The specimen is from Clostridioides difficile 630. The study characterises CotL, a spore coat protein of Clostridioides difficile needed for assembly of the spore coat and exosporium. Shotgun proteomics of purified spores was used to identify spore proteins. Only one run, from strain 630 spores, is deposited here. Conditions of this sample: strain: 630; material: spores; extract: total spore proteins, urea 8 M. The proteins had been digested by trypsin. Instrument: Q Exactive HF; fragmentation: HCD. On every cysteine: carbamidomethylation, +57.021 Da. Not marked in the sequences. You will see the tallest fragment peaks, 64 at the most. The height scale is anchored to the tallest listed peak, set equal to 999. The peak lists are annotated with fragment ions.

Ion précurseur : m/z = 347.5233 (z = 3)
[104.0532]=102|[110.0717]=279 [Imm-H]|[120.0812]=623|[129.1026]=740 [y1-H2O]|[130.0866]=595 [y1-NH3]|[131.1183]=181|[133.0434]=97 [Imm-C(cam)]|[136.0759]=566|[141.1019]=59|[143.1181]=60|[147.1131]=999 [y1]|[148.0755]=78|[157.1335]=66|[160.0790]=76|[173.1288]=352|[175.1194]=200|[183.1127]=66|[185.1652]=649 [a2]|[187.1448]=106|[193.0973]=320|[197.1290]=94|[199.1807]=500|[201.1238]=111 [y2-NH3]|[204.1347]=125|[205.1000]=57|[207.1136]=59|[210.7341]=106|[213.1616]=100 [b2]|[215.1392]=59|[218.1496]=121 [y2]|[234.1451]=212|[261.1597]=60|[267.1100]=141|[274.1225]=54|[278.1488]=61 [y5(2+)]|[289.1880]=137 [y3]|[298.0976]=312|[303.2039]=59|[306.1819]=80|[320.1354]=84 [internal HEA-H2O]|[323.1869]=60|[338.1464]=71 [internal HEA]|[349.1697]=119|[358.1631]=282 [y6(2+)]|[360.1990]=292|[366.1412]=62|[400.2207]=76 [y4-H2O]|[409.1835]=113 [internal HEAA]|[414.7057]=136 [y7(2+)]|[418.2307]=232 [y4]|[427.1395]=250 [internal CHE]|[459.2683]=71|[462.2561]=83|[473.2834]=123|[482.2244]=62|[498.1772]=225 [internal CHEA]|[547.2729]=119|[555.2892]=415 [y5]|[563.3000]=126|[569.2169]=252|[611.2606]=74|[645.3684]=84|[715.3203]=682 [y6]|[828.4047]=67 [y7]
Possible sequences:
#1 VLICHEAAK 0.99
PTMs: only the fixed ones
Chemical formula: C45H77N13O13S
Theoretical neutral mass: 1039.5485 Da
Matched intensity: 51%
Cleavages seen: 7 of 8
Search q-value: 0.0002
Taxon: Clostridioides difficile
Precursor neutral mass: 1039.548 Da